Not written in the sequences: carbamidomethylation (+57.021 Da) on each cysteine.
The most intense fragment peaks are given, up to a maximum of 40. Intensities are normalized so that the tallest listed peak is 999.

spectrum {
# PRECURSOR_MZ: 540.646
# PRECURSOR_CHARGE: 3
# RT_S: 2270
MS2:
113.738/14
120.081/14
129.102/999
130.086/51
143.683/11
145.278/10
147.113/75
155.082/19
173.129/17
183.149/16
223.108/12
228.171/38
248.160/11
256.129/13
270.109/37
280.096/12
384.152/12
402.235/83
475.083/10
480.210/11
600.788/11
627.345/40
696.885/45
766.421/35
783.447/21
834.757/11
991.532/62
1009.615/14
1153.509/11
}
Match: VKPGDNLLRPQPGTK
Confidence in the match: high, 99%
Runners-up: -
Modified residues: none; Bonds covered: 7 of 14; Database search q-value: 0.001; Measured neutral mass: 1618.916 Da
Peak assignments: y1-H2O = 129.102, y4 = 402.235, y1 = 147.113, y1-NH3 = 130.086, y13++ = 696.885, y6 = 627.345, b2 = 228.171, internal-PGD = 270.109, y7-NH3 = 766.421, y7 = 783.447, y9 = 1009.615, internal-PGT = 256.129, internal-PGDN = 384.152, y2 = 248.160

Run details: Digestion was done with trypsin. Recorded on Q Exactive.